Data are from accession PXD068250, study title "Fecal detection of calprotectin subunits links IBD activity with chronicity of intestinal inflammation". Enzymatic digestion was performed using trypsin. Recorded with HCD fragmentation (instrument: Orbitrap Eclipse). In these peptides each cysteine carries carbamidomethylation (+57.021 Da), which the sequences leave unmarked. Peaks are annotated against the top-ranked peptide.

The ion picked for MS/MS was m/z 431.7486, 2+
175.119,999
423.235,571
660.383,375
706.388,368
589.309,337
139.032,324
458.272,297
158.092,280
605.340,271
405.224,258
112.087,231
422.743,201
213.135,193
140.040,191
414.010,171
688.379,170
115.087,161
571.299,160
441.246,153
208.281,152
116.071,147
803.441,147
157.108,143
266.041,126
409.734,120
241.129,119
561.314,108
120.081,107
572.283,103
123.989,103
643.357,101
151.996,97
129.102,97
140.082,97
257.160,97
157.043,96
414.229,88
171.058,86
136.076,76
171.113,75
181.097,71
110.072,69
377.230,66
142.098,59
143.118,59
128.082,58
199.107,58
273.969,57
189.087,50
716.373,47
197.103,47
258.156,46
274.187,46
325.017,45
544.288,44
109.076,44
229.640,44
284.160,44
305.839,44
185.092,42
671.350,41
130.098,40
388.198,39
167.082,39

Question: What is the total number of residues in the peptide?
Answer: 7 residues in total.

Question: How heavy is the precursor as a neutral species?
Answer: Evaluating 2 × (m/z − 1.00728) gives 861.483 Da.

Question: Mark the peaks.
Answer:
175.119,y1+
274.187,y2+
458.272,y4+
229.640,y4++
605.340,y5+
706.388,y6+
258.156,b2+
405.224,b3+
589.309,b5+
688.379,b6+
157.108,y1-H2O+
158.092,y1-NH3+
257.160,y2-NH3+
441.246,y4-NH3+
241.129,b2-NH3+
388.198,b3-NH3+
571.299,b5-H2O+
572.283,b5-NH3+
671.350,b6-NH3+
377.230,a3+
561.314,a5+
660.383,a6+
422.743,prec-H2O++
423.235,prec-NH3++
167.082,int PS-H2O
185.092,int PS
284.160,int PSV
112.087,immonium R-NH3
120.081,immonium F

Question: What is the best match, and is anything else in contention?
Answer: RTFPSVR
Reliability: 0.98
Could also be: nothing close

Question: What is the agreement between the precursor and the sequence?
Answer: That is an error of +0.7 ppm, since the calculated m/z is 431.7483.

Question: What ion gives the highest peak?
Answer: The peak at m/z 175.119 belongs to y1+, i.e. the last residue (R), charge 1+.